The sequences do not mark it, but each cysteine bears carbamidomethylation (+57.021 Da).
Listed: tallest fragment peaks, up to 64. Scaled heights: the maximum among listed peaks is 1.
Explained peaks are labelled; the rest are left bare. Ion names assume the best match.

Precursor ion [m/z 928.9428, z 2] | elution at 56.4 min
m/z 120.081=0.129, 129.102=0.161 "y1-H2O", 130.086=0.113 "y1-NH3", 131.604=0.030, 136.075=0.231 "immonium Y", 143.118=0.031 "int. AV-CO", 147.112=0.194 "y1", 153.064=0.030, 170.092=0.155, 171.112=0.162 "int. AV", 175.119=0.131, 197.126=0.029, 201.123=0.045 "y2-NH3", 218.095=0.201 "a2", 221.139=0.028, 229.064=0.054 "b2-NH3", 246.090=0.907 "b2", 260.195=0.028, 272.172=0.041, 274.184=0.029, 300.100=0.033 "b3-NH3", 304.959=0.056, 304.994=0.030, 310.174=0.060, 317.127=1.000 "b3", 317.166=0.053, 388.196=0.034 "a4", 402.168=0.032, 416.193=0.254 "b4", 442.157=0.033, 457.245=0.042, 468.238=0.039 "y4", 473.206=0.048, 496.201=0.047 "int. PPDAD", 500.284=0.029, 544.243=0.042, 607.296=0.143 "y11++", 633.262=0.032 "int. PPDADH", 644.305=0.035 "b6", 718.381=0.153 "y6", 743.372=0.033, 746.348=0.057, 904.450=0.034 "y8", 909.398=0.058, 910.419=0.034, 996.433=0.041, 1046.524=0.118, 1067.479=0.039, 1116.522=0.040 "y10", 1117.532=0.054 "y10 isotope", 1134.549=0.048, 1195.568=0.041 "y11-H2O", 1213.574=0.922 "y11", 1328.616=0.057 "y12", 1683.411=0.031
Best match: NMAVLDPPDADHLYSAK - 99%
PTMs: none
Calculated mass: 1855.8774 Da
Explained intensity: 77%
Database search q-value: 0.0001
Neutral mass: 1855.871 Da

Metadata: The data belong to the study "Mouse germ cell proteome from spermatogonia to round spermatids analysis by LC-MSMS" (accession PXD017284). Sample source (organism): Mus musculus. Sample conditions: material: male germ cells; fraction: fraction 1. Peptides were generated by digestion with trypsin. Peptides were fragmented with HCD and the spectra were recorded on Q Exactive HF.